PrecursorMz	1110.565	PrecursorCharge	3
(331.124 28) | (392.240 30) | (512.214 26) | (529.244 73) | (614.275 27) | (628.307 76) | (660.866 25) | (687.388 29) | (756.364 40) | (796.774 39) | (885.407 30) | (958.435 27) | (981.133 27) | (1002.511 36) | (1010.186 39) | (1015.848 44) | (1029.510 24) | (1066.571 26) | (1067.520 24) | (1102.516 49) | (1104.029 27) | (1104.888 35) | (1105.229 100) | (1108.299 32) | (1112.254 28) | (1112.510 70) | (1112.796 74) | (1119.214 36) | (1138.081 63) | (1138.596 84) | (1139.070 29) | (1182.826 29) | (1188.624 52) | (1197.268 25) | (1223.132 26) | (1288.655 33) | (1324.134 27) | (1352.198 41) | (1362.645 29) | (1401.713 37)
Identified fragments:
512.214	b4-NH3
628.307	b5
756.364	b6
885.407	b7
1104.888	precursor-NH3^3
1105.229	precursor-NH3^3 isotope
1138.081	y19^2
1223.132	y21^2
Assignment: WVNEVQEAVNNDNIMVQYHALGLLYQIR
Chance of being right: 60%
Not ruled out: none in contention

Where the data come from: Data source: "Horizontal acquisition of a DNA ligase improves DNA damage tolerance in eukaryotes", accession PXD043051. Sample from Adineta vaga. The sample: material: whole animal soluble protein extract. Protease for the digest: trypsin. The instrument used was timsTOF Pro.